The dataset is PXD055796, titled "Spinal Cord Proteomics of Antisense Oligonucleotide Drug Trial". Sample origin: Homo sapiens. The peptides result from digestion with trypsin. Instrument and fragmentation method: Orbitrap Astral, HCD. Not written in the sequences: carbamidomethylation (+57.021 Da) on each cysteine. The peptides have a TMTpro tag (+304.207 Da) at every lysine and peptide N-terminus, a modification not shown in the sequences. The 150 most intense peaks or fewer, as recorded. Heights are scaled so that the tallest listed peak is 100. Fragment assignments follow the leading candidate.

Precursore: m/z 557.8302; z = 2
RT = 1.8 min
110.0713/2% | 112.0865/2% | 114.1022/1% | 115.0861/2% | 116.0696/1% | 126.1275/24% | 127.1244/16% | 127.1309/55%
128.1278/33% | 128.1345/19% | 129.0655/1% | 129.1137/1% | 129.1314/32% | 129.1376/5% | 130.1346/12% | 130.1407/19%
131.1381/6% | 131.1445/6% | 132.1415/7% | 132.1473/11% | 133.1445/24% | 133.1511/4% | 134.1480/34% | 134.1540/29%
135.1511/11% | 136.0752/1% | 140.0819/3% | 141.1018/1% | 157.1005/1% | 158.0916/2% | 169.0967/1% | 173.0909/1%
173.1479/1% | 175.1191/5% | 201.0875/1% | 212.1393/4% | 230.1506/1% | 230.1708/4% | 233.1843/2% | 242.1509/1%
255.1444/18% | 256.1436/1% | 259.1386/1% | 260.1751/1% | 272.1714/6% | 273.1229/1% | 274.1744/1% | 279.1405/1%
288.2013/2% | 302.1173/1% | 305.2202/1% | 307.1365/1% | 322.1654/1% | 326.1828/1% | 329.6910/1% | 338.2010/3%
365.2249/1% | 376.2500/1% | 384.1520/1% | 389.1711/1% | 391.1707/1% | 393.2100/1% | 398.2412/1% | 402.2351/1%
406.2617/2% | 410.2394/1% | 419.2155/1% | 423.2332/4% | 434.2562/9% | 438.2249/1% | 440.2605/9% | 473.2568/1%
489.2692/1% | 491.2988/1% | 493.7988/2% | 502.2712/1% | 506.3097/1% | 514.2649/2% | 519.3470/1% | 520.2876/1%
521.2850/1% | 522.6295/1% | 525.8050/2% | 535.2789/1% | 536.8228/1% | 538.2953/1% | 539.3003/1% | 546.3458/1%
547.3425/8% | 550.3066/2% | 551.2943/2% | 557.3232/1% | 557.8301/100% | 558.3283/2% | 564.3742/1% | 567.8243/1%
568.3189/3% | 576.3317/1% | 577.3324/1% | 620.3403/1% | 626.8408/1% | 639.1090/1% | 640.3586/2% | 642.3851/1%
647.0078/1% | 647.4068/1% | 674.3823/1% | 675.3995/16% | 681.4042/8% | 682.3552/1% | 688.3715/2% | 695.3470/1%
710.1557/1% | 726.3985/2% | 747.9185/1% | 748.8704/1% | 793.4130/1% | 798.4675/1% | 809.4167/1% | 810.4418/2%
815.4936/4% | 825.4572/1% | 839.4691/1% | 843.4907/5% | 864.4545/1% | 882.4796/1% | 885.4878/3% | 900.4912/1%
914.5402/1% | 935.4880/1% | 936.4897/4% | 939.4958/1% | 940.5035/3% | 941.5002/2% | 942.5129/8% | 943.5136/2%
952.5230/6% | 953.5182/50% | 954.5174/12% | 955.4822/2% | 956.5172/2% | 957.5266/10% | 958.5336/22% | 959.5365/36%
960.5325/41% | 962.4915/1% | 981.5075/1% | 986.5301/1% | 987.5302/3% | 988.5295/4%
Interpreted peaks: 175.1191 [y1 +R]; 272.1714 [y2 +P]; 440.2605 [y4 +PA]; 568.3189 [y5 +Q]; 681.4042 [y6 +I]; 434.2562 [b1 +E]; 547.3425 [b2 +I]; 675.3995 [b3 +Q]; 843.4907 [b5 +PA]; 158.0916 [y1-NH3]; 255.1444 [y2-NH3]; 326.1828 [y3-NH3]; 423.2332 [y4-NH3]; 551.2943 [y5-NH3]; 406.2617 [a1]; 519.3470 [a2]; 647.4068 [a3]; 815.4936 [a5]; 557.8301 [prec^2+]; 410.2394 [int. IQPA]; 112.0865 [imm(R-NH3)]; 129.1137 [imm(R)]; 126.1275 [tag reporter]; 127.1244 [tag reporter]; 127.1309 [tag reporter]; 128.1278 [tag reporter]; 128.1345 [tag reporter]; 129.1314 [tag reporter]; 129.1376 [tag reporter]; 130.1346 [tag reporter]; 130.1407 [tag reporter]; 131.1381 [tag reporter]; 131.1445 [tag reporter]; 132.1415 [tag reporter]; 132.1473 [tag reporter]; 133.1445 [tag reporter]; 133.1511 [tag reporter]; 134.1480 [tag reporter]; 134.1540 [tag reporter]; 135.1511 [tag reporter]; 558.3283 [prec^2+ M+1]
Sequences that fit:
1. EIQPAPR (very likely, 95%)
Modified residues: only the fixed ones
Calculated mass: 1113.6467 Da
Precursor mass error: -0.8 ppm
Share of listed intensity explained: 64%
Bonds covered: 5 of 6
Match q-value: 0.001
Protein: Collagen alpha-1(VIII) chain (COL8A1, P27658)
Organism: Homo sapiens
Neutral mass: 1113.646 Da
Order not fixed by the main ion series: P4-A5